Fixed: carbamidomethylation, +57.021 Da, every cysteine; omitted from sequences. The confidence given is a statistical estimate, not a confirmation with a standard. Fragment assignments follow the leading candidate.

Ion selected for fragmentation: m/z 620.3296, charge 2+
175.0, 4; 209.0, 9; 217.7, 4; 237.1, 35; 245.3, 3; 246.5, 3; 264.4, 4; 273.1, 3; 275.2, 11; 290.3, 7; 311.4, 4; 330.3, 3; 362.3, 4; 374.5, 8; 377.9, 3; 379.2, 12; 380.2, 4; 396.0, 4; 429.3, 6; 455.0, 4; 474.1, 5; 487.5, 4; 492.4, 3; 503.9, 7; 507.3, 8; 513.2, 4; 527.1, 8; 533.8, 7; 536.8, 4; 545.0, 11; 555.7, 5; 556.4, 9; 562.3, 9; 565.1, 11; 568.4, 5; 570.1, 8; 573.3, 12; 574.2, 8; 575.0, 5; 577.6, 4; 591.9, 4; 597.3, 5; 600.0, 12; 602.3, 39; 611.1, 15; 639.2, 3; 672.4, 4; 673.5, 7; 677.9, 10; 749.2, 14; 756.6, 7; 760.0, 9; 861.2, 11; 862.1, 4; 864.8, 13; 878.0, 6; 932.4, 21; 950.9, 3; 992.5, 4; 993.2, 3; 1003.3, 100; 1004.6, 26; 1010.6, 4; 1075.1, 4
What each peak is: [(562.3, "y5"), (861.2, "y7 +WI"), (932.4, "y8 +A"), (1003.3, "y9 +A"), (237.1, "b2 +HV"), (379.2, "b4 +AA"), (565.1, "b5 +W"), (749.2, "b7 +IA"), (992.5, "b9 +EN"), (474.1, "y4-NH3"), (545.0, "y5-NH3"), (209.0, "a2"), (611.1, "precursor-H2O^2"), (862.1, "y7 iso1")]
Potential peptides:
#1 HVAAWIAENTK (very high, 99%)
Mods: none | Calculated monoisotopic mass: 1238.6408 Da | Precursor error: +3.1 ppm | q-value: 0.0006 | From protein: Alanine--tRNA ligase (alaS, A0A2T5IR94) | Species: Trichococcus patagoniensis

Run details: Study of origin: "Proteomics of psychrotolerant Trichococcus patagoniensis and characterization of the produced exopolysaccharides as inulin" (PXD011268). The sample was taken from Trichococcus patagoniensis. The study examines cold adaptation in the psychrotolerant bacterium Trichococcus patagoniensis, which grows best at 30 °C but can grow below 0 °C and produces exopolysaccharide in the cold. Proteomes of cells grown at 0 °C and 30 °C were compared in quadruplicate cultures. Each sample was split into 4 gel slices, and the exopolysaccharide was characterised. Recorded for this sample: strain: DSM 18806T; material: cells; treatment: growth at 30 °C; extract: French press lysate, in-gel tryptic digest; fraction: gel slice a. The digest was prepared with trypsin. Spectra were acquired by CID fragmentation; the instrument was LTQ Orbitrap. Fragment masses are of low resolution, good to about 0.5 m/z.